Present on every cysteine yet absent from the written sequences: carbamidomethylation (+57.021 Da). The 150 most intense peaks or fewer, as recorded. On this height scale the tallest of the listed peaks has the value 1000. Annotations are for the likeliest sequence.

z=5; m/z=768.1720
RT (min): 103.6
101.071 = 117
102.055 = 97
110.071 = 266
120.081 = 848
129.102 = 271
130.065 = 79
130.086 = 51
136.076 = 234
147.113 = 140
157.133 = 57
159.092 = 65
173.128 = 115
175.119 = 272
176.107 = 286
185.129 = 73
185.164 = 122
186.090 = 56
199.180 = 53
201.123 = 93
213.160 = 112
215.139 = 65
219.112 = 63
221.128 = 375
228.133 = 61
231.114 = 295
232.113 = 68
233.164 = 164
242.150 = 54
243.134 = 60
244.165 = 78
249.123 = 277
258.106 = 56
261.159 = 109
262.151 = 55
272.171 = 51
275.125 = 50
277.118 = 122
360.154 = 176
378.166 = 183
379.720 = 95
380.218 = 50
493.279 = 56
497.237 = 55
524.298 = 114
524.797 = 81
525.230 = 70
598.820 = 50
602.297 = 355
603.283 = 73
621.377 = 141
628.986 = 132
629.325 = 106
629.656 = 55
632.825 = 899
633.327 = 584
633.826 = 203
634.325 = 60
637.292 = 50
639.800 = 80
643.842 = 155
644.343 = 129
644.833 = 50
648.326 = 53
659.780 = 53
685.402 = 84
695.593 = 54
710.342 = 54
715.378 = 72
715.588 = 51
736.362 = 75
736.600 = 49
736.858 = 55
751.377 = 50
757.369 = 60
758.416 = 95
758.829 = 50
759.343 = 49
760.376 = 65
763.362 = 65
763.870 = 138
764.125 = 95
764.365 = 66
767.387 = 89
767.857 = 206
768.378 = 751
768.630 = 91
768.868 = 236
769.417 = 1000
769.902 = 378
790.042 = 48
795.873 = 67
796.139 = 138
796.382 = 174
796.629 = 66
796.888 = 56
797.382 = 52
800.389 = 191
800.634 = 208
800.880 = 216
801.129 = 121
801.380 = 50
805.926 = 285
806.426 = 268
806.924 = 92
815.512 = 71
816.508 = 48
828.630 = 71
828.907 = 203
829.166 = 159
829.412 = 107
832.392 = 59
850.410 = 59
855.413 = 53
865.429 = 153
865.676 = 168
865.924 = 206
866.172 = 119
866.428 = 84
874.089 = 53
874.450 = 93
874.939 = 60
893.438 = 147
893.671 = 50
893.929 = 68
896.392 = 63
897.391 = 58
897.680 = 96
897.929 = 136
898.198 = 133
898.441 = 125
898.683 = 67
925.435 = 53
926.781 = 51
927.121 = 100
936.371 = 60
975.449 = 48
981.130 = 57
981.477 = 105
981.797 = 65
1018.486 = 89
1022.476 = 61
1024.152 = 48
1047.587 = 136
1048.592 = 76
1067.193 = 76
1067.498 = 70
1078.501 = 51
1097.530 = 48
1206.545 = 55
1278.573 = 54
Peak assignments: 175.119 y1 +R, 621.377 y5, 758.416 y6 +H, 379.720 y6 2+, 493.279 y9 2+ +GGL, 805.926 y15 2+, 874.450 y16 2+ +H, 628.986 y17 3+ +H, 874.089 y23 3+, 926.781 y25 3+ +TG, 981.130 y26 3+ +Y, 249.123 b2 +FT, 378.166 b3 +E, 525.230 b4 +F, 865.429 y16-H2O 2+, 865.924 y16-NH3 2+, 231.114 b2-H2O, 360.154 b3-H2O, 221.128 a2, 497.237 a4, 228.133 internal GGL, 101.071 immonium Q, 102.055 immonium E, 110.071 immonium H, 120.081 immonium F, 136.076 immonium Y, 380.218 y6 2+ isotope, 629.325 y17 3+ isotope, 629.656 y17 3+ 2nd isotope, 806.426 y15 2+ isotope, 806.924 y15 2+ 2nd isotope, 866.428 y16-NH3 2+ isotope, 927.121 y25 3+ isotope
Candidate sequences:
#1 FTEFIEQYTGHVQQQDHHPSQQGQGGLHGIYLR as its M+1 isotope (0.40)
#2 FTEFIEQ[+0.9840]YTGHVQQQDHHPSQQGQGGLHGIYLR (0.25)
#3 FTEFIEQYTGHVQQQ[+0.9840]DHHPSQQGQGGLHGIYLR (0.10)
#4 FTEFIEQYTGHVQ[+0.9840]QQDHHPSQQGQGGLHGIYLR (0.10)
Observed mass: 3835.824 Da (M+1 peak)

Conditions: The sample under study is from Homo sapiens. Experimental condition: strain: primary erythroid progenitor (CFU-E) cells; material: whole cell lysate; clinical group: healthy donor; treatment: unstimulated, growth factor deprived; method: label-free LC-MS/MS, Q Exactive. The digesting enzyme was trypsin. The method of fragmentation was HCD.